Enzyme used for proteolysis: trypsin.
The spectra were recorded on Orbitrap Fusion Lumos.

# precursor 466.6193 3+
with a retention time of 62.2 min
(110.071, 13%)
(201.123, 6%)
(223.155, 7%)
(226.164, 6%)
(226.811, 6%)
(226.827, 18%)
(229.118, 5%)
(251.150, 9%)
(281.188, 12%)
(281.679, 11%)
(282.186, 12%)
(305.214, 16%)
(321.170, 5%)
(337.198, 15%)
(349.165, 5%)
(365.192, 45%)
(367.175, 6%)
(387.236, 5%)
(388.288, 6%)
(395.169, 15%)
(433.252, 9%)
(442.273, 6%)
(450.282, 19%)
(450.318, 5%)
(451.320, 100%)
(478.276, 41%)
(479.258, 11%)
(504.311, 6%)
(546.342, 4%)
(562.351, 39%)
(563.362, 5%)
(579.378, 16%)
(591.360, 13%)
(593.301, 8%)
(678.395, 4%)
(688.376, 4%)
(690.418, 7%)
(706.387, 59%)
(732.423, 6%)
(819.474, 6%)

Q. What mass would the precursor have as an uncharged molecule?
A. 1396.836 Da, which is the difference m/z − 1.00728 multiplied by 3.

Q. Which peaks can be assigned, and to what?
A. y1 +K[TMTpro] 451.320, y1++ 226.164, y2 +Q 579.378, b4 365.192, b5 +I 478.276, b6 +I 591.360, b7 +D 706.387, b8 +L 819.474, y2-NH3 562.351, y2-NH3++ 281.679, b7-H2O 688.376, a4 337.198, a5 450.282, a6 563.362, a7 678.395, ID-CO internal 201.123, IH-CO internal 223.155, ID internal 229.118, IH internal 251.150, HIID internal 479.258, imm(H) 110.071, cleaved tag 305.214

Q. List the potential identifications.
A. {"GGIHIIDLQK[TMTpro]": 0.99}

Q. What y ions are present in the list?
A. y1 and y2.

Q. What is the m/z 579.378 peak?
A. The ion y2 accounts for m/z 579.378: the last 2 residues (QK), charge 1+.

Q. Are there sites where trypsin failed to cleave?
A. None.

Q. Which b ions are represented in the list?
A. b4, b5, b6, b7 and b8.